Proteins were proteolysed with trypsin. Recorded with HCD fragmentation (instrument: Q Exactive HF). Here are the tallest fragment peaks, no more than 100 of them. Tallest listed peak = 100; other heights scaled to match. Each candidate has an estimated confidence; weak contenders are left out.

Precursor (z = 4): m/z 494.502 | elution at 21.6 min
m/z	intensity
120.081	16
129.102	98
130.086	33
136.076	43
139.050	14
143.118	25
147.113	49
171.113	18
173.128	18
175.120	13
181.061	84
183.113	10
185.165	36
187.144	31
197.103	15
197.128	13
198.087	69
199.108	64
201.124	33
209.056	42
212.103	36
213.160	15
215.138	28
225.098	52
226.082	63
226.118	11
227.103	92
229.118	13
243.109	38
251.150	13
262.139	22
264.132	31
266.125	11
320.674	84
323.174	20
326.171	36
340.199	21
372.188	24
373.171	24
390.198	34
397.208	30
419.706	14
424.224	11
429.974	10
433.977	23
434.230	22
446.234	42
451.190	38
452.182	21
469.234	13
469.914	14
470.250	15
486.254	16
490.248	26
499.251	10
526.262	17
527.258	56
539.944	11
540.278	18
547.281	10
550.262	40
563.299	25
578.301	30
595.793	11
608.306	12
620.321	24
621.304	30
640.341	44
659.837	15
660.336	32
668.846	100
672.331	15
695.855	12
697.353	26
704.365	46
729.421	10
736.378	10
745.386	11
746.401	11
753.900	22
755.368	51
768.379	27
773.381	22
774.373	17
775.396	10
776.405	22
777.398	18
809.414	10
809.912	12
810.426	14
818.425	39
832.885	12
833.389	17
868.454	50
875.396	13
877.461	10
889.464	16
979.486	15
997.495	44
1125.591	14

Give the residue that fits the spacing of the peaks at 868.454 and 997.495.
The match is glutamate (E): gap 129.041, residue mass 129.043.

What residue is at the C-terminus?
Lysine (K)

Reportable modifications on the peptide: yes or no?
Modifications to report: none.

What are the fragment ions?
y1 +K 147.113, y2 +D 262.139, y3 +Q 390.198, y4 +H 527.258, y4^2 264.132, y5 +L 640.341, y5^2 320.674, y6 +D 755.368, y7 +I 868.454, y8 +E 997.495, y8^2 499.251, y9 +K 1125.591, y9^2 563.299, y10^2 +N 620.321, y11^2 +P 668.846, y11^3 446.234, y12^2 +A 704.365, y12^3 469.914, y13^2 +V 753.900, y14^2 +E 818.425, y15^3 +P 578.301, y15^4 433.977, b2 +QN 243.109, y1-H2O 129.102, y1-NH3 130.086, y3-H2O 372.188, y3-NH3 373.171, y8-H2O 979.486, y11-H2O^2 659.837, y11-NH3^2 660.336, y12-NH3^2 695.855, y13-NH3^2 745.386, y14-H2O^2 809.414, y14-NH3^2 809.912, b2-H2O 225.098, b2-NH3 226.082, b4-H2O 451.190, b4-NH3 452.182, b5-H2O 550.262, b6-H2O 621.304, prec-NH3^4 490.248, internal VA-CO 143.118, internal VA 171.113, internal PE-CO 199.108, internal EV-CO 201.124, internal NP 212.103, internal PE 227.103, internal EV 229.118, internal LH 251.150, internal HQ 266.125, internal PEV 326.171, internal PNK 340.199, internal PEVA 397.208, internal KEID 486.254, internal PEVAPN 608.306, internal PNKEID 697.353, y15^4 M+1 434.230, y12^3 M+1 470.250

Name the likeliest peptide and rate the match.
QNPEVAPNKEIDLHQDK
Confidence in the match: confident
Alternative assignments: nothing close